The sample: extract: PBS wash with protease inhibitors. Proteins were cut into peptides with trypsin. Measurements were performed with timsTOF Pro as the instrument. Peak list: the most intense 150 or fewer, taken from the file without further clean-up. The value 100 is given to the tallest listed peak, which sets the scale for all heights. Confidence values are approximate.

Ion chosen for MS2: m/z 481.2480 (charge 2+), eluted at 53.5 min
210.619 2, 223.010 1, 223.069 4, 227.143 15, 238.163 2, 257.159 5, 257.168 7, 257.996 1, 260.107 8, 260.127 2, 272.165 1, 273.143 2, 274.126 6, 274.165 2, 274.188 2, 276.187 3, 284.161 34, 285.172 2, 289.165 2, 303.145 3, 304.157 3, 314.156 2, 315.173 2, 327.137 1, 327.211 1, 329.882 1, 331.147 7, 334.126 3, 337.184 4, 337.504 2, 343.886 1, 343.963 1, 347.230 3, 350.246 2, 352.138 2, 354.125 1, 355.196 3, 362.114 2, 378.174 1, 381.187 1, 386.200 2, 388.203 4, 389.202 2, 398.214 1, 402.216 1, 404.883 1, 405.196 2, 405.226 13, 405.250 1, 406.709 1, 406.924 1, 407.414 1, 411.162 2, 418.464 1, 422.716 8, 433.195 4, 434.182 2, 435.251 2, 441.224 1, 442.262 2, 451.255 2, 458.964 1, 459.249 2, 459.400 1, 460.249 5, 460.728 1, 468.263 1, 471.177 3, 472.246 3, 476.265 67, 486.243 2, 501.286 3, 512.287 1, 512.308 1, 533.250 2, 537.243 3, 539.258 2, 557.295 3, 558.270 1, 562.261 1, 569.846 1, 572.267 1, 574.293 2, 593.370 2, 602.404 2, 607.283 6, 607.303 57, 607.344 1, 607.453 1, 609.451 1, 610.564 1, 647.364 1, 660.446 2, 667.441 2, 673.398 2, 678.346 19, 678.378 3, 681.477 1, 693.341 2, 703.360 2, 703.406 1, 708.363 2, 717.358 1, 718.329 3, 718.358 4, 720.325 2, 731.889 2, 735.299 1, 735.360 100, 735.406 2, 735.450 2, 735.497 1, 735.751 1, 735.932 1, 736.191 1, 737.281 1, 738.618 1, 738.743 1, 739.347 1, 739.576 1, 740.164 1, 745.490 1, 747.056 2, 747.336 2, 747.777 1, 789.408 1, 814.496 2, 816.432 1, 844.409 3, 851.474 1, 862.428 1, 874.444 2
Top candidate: [Formyl]-VVGAMAMVR
Posterior probability: 50%
Could also be: something else [50%]
Precursor neutral mass: 960.481 Da
Peak labels: 227.143 = b_2, 257.159 = y_2-NH3, 260.107 = int GAM, 274.188 = y_2, 284.161 = b_3, 304.157 = y_5++, 334.126 = int MAM, 337.184 = b_4-H2O, 355.196 = b_4, 388.203 = y_3-NH3, 405.226 = y_3, 433.195 = int MAMV, 472.246 = precursor-H2O++, 476.265 = y_4, 486.243 = b_5, 539.258 = b_6-H2O, 607.303 = y_5, 678.346 = y_6, 718.329 = y_7-NH3, 735.360 = y_7